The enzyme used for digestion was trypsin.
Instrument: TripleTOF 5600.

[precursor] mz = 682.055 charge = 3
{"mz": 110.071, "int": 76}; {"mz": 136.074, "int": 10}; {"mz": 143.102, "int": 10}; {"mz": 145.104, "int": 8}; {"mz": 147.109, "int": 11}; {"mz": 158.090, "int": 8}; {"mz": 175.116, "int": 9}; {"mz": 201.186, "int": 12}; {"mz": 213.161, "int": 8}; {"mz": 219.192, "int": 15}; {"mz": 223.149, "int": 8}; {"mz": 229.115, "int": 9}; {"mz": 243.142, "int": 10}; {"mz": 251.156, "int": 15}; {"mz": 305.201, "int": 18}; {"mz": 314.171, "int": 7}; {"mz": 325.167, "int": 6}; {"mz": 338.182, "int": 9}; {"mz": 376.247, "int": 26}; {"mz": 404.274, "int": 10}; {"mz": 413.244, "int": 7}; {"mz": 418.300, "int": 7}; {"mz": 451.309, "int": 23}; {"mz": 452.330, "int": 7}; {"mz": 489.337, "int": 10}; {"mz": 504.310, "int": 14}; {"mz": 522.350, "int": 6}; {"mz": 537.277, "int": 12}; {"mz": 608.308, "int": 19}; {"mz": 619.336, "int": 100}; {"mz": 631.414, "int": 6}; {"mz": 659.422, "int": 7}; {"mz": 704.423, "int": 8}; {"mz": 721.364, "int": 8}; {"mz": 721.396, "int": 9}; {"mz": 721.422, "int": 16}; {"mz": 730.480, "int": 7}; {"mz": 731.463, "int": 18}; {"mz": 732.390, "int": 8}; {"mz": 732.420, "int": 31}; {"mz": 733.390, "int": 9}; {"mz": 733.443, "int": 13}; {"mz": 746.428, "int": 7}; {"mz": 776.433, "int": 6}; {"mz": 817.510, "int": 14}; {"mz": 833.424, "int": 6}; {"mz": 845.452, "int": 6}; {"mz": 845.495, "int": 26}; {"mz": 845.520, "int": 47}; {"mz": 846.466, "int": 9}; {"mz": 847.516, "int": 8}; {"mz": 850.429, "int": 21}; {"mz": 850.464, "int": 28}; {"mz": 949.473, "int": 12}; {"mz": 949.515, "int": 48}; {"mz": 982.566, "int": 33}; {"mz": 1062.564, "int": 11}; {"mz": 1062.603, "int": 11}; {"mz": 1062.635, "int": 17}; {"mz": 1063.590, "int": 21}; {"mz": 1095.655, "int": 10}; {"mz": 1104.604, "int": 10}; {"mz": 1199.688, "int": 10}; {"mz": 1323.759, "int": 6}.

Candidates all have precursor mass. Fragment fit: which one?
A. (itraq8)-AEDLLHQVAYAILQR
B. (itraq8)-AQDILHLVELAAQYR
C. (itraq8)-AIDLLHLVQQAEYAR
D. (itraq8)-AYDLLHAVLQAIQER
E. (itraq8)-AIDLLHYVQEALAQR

Choice B ((itraq8)-AQDILHLVELAAQYR).

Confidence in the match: 99%
Ion assignments:
110.071,immonium H
136.074,immonium Y
158.090,y_1-NH3+
175.116,y_1+
213.161,internal LV
314.171,internal ELA
338.182,y_2+
376.247,b_1+
504.310,b_2+
537.277,y_4+
608.308,y_5+
619.336,b_3+
704.423,y_12-H2O++
721.396,y_6+
732.420,b_4+
817.510,a_5+
833.424,y_7-NH3+
845.495,b_5+
850.429,y_7+
949.515,y_8+
982.566,b_6+
1062.603,y_9+
1095.655,b_7+
1323.759,b_9+